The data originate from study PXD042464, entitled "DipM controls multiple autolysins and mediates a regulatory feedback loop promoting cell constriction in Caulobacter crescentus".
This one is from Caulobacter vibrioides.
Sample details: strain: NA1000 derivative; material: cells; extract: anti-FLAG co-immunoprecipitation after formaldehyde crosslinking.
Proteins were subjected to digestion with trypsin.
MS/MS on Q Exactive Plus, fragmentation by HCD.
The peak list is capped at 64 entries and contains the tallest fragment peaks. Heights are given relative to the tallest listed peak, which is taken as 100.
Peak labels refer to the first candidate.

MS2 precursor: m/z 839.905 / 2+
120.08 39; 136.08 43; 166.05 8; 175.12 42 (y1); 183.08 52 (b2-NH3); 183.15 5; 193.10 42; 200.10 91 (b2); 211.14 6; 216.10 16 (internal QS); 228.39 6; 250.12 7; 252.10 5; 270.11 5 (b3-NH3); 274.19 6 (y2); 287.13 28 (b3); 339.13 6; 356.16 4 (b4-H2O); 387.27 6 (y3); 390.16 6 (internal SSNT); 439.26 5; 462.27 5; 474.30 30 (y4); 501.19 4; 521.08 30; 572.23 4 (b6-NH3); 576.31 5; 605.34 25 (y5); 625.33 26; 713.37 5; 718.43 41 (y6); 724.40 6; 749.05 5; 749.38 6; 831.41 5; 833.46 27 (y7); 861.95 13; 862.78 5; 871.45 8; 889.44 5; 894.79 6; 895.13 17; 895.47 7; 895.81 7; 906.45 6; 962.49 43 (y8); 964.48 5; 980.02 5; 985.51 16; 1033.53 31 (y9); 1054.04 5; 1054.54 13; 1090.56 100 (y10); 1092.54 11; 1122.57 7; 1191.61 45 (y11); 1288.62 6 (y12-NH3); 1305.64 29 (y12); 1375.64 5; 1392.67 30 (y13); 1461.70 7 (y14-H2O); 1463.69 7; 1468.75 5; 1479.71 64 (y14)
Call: AQSSNTGAEDLMSLVR (confident)
Molecular formula: C67H115N21O27S | Calculated mass: 1677.7992 Da | Intensity explained: 63% | Bonds covered: 14 of 15 | Protein match: DUF2059 domain-containing protein (CCNA_02944, A0A0H3CB21) | Stretches of unproven order: A1-Q2